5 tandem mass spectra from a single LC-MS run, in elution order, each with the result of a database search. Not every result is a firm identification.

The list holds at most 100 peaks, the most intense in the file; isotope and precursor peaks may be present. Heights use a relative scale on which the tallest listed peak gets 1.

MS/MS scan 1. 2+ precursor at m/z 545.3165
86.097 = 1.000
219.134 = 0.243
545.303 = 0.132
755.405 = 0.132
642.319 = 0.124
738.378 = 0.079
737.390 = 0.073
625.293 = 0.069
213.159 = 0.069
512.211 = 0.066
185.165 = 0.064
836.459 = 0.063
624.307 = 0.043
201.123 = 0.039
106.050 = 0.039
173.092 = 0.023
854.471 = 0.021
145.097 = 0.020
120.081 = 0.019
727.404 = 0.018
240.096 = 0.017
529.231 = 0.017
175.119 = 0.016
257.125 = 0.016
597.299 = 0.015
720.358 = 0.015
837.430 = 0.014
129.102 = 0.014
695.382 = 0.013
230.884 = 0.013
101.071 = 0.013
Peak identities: no ion series assigned
Candidate: unassigned

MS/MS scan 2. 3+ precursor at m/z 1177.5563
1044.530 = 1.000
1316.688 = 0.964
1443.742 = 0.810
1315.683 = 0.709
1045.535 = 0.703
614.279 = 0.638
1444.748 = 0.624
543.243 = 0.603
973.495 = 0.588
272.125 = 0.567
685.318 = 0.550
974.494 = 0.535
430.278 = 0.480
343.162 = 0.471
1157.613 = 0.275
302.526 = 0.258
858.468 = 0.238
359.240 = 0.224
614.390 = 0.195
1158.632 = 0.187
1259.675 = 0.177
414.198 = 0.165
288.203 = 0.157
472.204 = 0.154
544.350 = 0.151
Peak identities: no ion series assigned
Candidate: none found

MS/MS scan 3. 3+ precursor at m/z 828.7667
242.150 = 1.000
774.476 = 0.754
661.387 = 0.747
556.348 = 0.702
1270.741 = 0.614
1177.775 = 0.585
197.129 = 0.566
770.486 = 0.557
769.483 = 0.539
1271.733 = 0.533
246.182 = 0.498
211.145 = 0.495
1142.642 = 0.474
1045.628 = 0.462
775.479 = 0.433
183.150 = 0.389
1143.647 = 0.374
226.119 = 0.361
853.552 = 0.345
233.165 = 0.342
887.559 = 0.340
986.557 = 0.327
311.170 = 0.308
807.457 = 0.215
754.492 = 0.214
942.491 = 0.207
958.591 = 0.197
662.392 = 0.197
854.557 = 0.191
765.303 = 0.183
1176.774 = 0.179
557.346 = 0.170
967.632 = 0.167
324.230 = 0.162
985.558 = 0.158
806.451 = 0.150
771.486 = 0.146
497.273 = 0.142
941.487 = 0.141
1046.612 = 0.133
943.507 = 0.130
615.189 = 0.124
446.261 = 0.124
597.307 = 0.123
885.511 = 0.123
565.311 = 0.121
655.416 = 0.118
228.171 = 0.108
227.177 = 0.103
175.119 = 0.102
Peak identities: no ion series assigned
Candidate: unknown

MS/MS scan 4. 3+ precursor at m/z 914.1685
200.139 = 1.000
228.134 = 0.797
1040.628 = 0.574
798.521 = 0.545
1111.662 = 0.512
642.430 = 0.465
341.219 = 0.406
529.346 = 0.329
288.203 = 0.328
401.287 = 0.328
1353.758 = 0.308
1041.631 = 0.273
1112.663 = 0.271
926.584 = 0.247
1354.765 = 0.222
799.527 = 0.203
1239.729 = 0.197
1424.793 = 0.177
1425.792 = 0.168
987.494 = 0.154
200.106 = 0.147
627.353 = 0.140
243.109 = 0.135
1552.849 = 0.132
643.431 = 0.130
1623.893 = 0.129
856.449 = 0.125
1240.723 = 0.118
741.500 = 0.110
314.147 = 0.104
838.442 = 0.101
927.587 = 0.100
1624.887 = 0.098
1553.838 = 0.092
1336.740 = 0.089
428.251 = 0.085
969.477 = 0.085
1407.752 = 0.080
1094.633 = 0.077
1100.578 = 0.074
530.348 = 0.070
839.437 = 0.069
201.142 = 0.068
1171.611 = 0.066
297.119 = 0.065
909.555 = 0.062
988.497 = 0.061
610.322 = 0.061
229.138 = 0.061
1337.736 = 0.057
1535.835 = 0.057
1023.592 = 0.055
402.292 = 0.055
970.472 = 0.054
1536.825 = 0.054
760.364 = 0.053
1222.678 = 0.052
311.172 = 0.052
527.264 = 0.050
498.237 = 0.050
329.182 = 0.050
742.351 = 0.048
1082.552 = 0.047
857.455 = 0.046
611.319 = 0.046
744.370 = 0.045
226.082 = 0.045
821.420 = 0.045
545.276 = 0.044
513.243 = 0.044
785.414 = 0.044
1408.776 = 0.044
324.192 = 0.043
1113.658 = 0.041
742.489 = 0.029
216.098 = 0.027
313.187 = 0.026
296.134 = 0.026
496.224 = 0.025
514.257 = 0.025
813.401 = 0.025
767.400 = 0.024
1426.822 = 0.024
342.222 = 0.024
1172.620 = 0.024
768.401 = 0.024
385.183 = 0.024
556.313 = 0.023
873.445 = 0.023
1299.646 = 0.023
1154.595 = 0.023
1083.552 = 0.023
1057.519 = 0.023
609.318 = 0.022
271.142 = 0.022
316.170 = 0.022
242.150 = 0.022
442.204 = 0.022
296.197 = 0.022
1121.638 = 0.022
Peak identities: no ion series assigned
Candidate: unassigned

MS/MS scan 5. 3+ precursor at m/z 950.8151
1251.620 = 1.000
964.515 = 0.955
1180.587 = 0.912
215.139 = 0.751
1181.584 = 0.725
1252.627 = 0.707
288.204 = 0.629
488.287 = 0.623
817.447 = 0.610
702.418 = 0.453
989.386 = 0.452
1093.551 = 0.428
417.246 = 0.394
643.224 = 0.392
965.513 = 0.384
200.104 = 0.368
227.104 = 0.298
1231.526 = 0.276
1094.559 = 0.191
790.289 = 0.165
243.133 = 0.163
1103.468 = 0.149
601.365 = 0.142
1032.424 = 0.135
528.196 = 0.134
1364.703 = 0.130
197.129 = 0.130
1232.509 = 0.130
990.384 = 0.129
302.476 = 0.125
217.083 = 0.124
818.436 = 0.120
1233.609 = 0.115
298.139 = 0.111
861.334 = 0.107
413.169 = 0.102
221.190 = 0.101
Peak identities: no ion series assigned
Candidate: unknown

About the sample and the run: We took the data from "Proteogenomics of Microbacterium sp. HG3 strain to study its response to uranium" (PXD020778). The sample material stems from Microbacterium sp. Conditions of this sample: strain: HG3. Digestion of the proteins employed trypsin. Instrument used: Q Exactive HF.